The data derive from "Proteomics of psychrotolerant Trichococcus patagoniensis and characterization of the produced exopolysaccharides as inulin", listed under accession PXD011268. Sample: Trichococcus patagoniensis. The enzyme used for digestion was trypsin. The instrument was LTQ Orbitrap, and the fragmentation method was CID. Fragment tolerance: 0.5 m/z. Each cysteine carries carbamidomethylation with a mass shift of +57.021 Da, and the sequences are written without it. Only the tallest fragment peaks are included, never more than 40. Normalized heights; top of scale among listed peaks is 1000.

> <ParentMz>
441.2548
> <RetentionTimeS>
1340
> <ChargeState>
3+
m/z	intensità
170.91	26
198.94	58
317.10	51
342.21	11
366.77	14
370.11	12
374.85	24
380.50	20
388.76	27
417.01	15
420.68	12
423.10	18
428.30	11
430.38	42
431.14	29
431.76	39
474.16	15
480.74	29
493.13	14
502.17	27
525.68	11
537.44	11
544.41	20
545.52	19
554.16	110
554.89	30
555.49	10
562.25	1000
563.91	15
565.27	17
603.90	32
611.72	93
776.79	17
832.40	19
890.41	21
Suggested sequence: VVYQSLTRIDK (secure)
Modified residues: none | Monoisotopic mass: 1320.7402 Da | Error: +1.8 ppm | Share of listed intensity explained: 71% | Bond coverage: 4 of 10 | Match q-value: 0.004 | Protein's organism: Trichococcus patagoniensis | Neutral mass: 1320.743 Da | Residues whose order the peaks leave open: Q4-L6, T7-K11
Assigned peaks: {"317.10": "y(5)++", "480.74": "y(8)++", "562.25": "y(9)++", "611.72": "y(10)++", "198.94": "b(2)", "554.16": "y(9)-NH3++", "170.91": "a(2)"}